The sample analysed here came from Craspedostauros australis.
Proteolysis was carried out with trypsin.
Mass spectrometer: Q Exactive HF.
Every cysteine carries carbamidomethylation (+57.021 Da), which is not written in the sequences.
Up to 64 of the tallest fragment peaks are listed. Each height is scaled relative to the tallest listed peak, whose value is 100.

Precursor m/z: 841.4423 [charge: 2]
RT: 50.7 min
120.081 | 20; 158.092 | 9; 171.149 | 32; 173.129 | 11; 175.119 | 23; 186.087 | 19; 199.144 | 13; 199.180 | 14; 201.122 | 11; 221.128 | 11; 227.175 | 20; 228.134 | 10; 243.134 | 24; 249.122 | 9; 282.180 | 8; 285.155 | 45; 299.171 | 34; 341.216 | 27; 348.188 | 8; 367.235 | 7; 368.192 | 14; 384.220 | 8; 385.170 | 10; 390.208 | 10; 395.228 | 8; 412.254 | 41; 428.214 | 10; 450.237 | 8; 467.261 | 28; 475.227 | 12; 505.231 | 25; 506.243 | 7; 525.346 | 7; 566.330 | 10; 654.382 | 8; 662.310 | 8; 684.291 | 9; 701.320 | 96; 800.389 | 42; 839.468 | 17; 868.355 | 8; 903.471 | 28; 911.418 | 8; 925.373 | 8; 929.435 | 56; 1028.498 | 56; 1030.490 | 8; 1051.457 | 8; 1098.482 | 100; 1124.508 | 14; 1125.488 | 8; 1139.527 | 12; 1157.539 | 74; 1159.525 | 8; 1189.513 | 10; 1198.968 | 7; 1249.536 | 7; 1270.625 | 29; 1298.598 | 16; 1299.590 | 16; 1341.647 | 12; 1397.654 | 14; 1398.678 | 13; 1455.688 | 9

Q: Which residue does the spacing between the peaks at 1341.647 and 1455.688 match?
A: It works out to 114.041, which fits asparagine (N) (residue mass 114.043).

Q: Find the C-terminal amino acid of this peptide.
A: R, that is, arginine.

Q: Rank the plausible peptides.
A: ILNALEVEVPEGNER 99%

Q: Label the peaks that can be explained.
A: y1-NH3 158.09; y1 175.12; int NA 186.09; a2 199.18; b2 227.18; int LN 228.13; int LE 243.13; int LNA 299.17; b3 341.22; b4-NH3 395.23; b4 412.25; int NALE 428.21; y4 475.23; y9-NH3++ 506.24; b5 525.35; b6 654.38; y6-NH3 684.29; y6 701.32; y7 800.39; y8-H2O 911.42; y8 929.44; y9 1028.50; y10-H2O 1139.53; y10 1157.54; y11 1270.63; y12 1341.65; y13 1455.69

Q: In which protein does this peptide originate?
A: ATP synthase subunit beta (CAUS1442_LOCUS15484, A0A6T6I6U0), residues 47 to 61 (not unique: other genes encoding it, 1).

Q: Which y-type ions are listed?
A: y1, y4, y6, y7, y8, y9, y10, y11, y12 and y13.

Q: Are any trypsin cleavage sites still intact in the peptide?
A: None were missed.